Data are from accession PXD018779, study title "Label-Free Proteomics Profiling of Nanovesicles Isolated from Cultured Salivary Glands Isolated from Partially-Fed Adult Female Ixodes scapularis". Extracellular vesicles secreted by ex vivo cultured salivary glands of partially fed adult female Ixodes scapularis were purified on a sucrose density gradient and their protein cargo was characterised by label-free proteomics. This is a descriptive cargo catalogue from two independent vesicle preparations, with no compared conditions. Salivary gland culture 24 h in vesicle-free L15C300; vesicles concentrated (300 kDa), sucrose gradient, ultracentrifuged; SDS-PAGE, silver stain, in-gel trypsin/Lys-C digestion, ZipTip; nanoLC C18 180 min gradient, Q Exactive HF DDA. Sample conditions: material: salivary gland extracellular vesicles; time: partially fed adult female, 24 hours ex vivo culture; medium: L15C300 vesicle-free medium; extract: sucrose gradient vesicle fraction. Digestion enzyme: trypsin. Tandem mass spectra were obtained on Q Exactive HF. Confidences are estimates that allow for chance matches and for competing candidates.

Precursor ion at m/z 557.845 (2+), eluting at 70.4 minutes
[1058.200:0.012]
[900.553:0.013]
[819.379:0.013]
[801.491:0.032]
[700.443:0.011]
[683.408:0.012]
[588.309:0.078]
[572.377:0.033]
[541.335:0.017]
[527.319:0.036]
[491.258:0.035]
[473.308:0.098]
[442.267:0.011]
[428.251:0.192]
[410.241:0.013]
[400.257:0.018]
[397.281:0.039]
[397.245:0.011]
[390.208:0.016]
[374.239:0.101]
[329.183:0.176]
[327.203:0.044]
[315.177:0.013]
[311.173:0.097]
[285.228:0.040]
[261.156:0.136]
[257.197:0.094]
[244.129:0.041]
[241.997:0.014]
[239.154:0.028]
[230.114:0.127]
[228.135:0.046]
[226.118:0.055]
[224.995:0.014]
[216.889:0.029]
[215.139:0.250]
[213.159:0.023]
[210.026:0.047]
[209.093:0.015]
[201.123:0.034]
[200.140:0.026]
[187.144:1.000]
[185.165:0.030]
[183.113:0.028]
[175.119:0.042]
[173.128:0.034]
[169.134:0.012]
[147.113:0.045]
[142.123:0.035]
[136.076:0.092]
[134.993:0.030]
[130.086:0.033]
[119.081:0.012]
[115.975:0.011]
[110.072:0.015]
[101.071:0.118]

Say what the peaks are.
y(1)+ +K 147.113; y(2)+ +N 261.156; y(3)+ +I 374.239; y(4)+ +V 473.308; y(5)+ +V 572.377; y(6)+ +Q 700.443; y(7)+ +T 801.491; y(8)+ +V 900.553; b(2)+ +TI 215.139; y(1)-NH3+ 130.086; y(2)-NH3+ 244.129; y(6)-NH3+ 683.408; y(8)-NH3++ 442.267; b(4)-H2O+ 397.245; a(2)+ 187.144; internal VT-CO 173.128; internal VT-H2O 183.113; internal IV-CO 185.165; internal QV-CO 200.140; internal VT 201.123; internal IV 213.159; internal QV 228.135; internal TQ 230.114; internal VTQ-H2O 311.173; internal QVV 327.203; internal VTQ 329.183; internal VTQV 428.251; immonium Q 101.071

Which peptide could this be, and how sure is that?
TIVTQVVINK (confidence 99%)

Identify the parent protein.
Putative conserved secreted protein (A0A4D5S6S4), residues 112 to 121; it is shared, with other genes numbering 4.

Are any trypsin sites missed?
No missed sites.

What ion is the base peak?
m/z: 187.144 | Ion: a(2)+ | Description: the first 2 residues (TI), charge 1+, minus CO